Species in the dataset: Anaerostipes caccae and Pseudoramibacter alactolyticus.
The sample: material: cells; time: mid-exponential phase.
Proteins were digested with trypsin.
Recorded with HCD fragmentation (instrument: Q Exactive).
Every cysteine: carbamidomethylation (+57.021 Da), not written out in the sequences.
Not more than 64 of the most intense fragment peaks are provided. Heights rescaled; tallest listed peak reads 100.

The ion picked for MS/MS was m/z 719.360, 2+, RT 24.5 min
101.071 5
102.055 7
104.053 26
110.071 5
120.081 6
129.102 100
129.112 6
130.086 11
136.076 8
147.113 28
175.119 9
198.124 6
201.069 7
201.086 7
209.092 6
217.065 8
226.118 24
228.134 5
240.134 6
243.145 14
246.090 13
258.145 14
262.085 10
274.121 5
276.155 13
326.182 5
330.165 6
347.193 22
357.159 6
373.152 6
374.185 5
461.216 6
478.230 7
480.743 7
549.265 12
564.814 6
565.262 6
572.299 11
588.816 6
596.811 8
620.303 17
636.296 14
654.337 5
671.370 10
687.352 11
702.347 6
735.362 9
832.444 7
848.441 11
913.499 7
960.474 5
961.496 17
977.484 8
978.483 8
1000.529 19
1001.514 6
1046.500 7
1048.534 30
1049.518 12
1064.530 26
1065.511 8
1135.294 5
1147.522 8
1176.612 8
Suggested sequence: M(+15.99)NKSELVAAMAEK
Confidence: 0.85
Also possible: MNKSELVAAM(+15.99)AEK (0.15)
The doubt is over which residue is modified.
Chemical formula: C59H104N16O21S2 | Calculated monoisotopic mass: 1436.7003 Da | Matched intensity: 53% | Bonds covered: 10 of 12 | From protein: DNA-binding protein HU (hup, E6MGM2) | Residues: 1-13 | Observed mass: 1436.705 Da
Fragment assignments under the best match:
E immonium: 102.055
M immonium: 104.053
y1-H2O: 129.102
y1-NH3: 130.086
y1: 147.113
y2-H2O: 258.145
b2: 262.085
AAM internal: 274.121
y2: 276.155
b3-CH4SO: 326.182
y3-NH3: 330.165
y3: 347.193
b3-NH3: 373.152
y4: 478.230
b9(2+): 480.743
y5: 549.265
y11(2+): 588.816
y6: 620.303
precursor-CH4SO(2+): 687.352
y7-NH3: 702.347
y8: 832.444
b9: 960.474
y9: 961.496
y10: 1048.534
y11: 1176.612